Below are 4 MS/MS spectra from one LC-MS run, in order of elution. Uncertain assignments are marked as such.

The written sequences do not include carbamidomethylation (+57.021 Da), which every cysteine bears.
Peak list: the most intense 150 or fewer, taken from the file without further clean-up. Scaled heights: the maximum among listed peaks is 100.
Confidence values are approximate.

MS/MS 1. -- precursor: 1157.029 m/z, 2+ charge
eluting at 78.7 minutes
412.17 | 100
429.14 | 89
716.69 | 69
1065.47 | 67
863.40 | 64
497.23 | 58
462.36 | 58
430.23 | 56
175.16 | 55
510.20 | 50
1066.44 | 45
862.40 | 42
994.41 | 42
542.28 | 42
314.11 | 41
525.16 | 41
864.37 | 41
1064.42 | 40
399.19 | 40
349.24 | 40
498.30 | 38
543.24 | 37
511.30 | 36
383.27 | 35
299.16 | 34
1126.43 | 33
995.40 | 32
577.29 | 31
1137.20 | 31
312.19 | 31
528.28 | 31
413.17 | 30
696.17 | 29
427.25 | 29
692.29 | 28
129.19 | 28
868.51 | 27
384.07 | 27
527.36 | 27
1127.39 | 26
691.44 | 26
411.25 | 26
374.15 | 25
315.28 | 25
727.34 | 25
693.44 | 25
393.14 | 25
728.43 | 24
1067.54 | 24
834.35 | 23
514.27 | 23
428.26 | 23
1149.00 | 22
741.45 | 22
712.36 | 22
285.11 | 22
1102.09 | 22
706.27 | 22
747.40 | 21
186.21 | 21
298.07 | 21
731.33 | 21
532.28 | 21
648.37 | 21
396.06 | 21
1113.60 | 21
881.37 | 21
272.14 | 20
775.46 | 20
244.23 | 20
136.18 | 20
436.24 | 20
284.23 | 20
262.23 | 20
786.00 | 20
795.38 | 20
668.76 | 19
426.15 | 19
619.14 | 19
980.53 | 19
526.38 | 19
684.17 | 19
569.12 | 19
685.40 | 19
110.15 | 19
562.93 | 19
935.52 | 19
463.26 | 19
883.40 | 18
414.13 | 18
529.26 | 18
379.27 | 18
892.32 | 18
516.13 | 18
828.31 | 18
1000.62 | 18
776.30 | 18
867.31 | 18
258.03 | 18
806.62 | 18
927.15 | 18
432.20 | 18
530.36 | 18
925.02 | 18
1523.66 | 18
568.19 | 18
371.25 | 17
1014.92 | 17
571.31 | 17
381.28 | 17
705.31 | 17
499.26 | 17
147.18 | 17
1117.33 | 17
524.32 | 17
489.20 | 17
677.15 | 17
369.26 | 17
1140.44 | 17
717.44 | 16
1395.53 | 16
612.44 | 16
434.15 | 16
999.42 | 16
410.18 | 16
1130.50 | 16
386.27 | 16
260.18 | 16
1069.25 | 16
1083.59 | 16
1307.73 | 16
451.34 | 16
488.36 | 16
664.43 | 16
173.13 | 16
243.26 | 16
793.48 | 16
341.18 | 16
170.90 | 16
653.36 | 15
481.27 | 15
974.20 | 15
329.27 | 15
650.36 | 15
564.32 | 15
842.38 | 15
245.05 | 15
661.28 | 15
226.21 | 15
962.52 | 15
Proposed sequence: N[Deamidated]GANAIYSGASEIAMGNNDLSSR
Confidence: 95%
PTMs: deamidation on N1; Elemental formula: C93H149N29O38S; Theoretical neutral mass: 2312.0339 Da; Bonds covered: 12 of 22
Identified fragments: 412.17: b5-NH3+, 429.14: b5+, 462.36: y4+, 175.16: y1+, 862.40: y8+, 542.28: b6+, 525.16: b6-NH3+, 1064.42: y10+, 349.24: y3+, 577.29: y5+, 413.17: b5-NH3+ isotope, 691.44: y6+, 411.25: b5-H2O+, 514.27: a6+, 244.23: b3+ or y2-H2O+, 136.18: immonium Y, 262.23: y2+, 463.26: y4+ isotope, 705.31: b7+, 524.32: b6-H2O+, 173.13: b2+, 341.18: b4-NH3+

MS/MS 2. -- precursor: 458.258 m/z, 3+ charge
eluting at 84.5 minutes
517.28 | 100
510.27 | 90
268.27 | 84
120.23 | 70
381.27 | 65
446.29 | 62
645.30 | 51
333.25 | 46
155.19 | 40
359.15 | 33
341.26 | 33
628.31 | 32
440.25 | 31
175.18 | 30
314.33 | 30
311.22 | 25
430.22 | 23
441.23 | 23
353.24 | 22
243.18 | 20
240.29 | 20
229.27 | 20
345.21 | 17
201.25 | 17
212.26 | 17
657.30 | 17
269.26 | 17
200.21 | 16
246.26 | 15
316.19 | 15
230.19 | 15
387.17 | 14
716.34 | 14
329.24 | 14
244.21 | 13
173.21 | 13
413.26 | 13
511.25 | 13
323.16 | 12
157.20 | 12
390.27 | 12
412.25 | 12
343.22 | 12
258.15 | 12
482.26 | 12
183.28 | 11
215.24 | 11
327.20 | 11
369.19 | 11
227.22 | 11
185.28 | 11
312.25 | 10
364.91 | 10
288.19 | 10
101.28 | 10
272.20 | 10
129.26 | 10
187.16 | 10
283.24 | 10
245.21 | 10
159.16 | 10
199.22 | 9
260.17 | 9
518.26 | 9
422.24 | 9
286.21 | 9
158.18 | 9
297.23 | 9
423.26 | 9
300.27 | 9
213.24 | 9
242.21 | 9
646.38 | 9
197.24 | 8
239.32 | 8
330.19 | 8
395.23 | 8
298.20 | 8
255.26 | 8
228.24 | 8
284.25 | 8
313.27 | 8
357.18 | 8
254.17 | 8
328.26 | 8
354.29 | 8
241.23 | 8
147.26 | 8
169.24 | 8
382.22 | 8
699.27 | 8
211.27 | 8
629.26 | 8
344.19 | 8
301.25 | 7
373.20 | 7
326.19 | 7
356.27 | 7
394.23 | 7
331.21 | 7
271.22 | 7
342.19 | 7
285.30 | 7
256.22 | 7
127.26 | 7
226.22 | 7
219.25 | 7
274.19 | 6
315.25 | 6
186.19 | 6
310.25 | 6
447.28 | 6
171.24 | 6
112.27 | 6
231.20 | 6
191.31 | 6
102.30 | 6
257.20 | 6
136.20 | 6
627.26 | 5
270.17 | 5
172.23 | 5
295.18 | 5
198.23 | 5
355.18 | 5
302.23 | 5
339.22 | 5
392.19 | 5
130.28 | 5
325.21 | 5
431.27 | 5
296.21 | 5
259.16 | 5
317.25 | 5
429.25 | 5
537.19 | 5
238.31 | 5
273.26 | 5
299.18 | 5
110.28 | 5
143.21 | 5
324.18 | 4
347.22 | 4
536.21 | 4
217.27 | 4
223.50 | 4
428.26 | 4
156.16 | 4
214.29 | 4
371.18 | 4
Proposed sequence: [Delta:H(2)C(2)]-AGIIEFAQALSAR
Confidence: 90%
PTMs: an acetaldehyde adduct on the N-terminus; Theoretical neutral mass: 1371.7510 Da; Bonds covered: 11 of 12
Identified fragments: 517.28: y5+, 510.27: b5+, 268.27: b3+, 120.23: immonium F, 381.27: b4+, 446.29: y4+, 645.30: y6+, 333.25: y3+, 155.19: b2+, 359.15: y7++, 175.18: y1+, 657.30: b6+, 246.26: y2+, 316.19: y3-NH3+, 716.34: y7+, 329.24: b6++, 511.25: b5+ isotope, 323.16: y6++, 364.91: b7++, 518.26: y5+ isotope, 646.38: y6+ isotope, 382.22: b4+ isotope, 447.28: y4+ isotope

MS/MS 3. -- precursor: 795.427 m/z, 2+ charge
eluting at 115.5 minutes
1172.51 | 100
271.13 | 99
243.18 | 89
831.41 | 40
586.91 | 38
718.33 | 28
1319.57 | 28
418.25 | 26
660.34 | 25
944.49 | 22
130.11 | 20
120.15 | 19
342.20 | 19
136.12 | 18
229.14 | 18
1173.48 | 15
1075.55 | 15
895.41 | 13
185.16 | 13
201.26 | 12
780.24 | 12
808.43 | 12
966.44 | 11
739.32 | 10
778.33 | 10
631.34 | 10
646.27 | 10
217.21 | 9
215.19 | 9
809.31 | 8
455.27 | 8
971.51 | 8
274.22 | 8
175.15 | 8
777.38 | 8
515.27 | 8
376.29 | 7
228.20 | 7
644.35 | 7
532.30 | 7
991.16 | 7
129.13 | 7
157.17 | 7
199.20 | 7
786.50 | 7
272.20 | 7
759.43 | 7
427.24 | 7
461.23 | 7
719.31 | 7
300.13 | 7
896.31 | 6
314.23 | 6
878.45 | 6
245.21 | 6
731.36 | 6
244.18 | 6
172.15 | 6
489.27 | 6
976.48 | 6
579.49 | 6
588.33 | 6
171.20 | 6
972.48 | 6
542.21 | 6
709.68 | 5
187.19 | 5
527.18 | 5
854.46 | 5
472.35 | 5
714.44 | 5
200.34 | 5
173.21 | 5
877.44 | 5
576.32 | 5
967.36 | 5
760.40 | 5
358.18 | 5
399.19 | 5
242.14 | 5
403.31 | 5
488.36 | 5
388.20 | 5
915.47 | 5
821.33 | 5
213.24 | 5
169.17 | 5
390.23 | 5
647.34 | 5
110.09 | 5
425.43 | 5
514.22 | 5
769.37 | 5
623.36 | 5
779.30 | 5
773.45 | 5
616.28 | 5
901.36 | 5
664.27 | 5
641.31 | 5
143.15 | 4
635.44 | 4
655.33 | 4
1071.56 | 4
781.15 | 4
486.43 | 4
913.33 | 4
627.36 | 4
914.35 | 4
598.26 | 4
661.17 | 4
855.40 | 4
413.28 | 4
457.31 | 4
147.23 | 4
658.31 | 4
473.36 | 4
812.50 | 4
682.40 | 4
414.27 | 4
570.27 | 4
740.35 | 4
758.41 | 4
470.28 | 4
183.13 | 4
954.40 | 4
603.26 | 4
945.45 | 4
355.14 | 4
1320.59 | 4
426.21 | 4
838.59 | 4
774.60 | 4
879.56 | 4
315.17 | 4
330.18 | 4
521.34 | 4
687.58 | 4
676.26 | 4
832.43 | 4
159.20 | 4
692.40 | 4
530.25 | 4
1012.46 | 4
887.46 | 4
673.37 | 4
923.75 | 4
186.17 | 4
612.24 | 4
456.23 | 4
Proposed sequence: [Delta:H(2)C(2)]-IMFPMIISVEEVR
Confidence: 80%
Identified fragments: 1172.51: y10+, 271.13: b2+, 243.18: a2+, 831.41: y7+, 586.91: y10++, 718.33: y6+, 1319.57: y11+, 418.25: b3+, 660.34: y11++, 944.49: y8+, 120.15: immonium F, 1173.48: y10+ isotope, 1075.55: y9+, 631.34: y5+, 646.27: b5+, 274.22: y2+, 175.15: y1+, 515.27: b4+, 532.30: y4+, 759.43: b6+, 719.31: y6+ isotope, 854.46: b7-H2O+, 390.23: a3+, 647.34: b5+ isotope, 514.22: y4-H2O+, 945.45: y8+ isotope, 1320.59: y11+ isotope, 832.43: y7+ isotope

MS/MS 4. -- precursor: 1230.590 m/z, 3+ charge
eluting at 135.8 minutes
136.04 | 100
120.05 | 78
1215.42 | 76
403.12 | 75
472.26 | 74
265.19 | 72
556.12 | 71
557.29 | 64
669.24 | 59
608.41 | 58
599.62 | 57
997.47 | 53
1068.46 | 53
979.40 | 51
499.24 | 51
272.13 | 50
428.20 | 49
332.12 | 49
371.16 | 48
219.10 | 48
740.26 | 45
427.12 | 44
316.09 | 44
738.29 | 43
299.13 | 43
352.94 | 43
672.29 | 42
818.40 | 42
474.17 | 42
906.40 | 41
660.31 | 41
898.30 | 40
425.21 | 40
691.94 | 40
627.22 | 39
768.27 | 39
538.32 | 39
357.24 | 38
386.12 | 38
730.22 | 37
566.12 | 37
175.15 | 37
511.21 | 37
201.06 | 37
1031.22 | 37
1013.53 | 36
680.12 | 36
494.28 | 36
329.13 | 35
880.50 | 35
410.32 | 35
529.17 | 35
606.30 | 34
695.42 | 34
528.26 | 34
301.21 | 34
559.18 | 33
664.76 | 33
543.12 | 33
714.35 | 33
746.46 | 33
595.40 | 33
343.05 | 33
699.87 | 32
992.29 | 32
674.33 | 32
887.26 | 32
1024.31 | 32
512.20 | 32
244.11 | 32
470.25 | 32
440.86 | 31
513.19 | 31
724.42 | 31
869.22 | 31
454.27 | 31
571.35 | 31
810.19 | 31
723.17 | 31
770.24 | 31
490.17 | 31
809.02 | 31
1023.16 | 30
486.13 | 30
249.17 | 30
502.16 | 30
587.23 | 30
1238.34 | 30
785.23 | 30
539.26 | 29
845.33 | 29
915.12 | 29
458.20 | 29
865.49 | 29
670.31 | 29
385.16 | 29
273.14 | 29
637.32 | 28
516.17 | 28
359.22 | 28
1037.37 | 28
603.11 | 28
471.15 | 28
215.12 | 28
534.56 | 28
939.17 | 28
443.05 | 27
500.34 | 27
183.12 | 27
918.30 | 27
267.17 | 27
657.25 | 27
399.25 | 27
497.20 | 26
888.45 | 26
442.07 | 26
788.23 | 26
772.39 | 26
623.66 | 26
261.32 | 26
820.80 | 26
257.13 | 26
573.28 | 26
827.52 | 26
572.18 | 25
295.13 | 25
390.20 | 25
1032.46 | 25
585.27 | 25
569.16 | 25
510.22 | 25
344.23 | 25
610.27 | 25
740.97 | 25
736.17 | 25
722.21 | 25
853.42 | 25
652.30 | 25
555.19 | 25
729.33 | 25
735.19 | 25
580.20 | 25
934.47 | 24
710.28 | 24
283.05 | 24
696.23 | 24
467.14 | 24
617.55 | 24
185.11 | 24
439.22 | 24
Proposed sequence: LGGAQEIASAVAFLASDEASYITGETLHVN[Deamidated]GGMYM[Oxidation]V
Confidence: 70%
Lower-ranked matches: LGGAQEIASAVAFLASDEASYITGETLHVNGGMYM[Oxidation]V with an M+1 precursor (15%)
The extra dalton could be deamidation or an isotope peak.
Identified fragments (top candidate): 136.04: immonium Y, 120.05: immonium F, 556.12: b6+, 669.24: b7+, 997.47: b11+, 1068.46: b12+, 428.20: y3+, 740.26: b8+, 427.12: b5+, 299.13: b4+, 898.30: b10+, 559.18: y4+, 887.26: y8+, 1024.31: y9+, 869.22: y8-H2O+, 1238.34: y11+ or y23++, 670.31: b7+ isotope, 788.23: y7+, 569.16: y10++

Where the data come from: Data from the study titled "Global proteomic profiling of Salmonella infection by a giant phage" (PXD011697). Organism(s): Salmonella phage SPN3US. Proteins were proteolysed with trypsin. The mass spectrometer used for acquisition was Orbitrap Fusion Lumos. Fragments were measured at unit resolution, so match them within 0.5 m/z.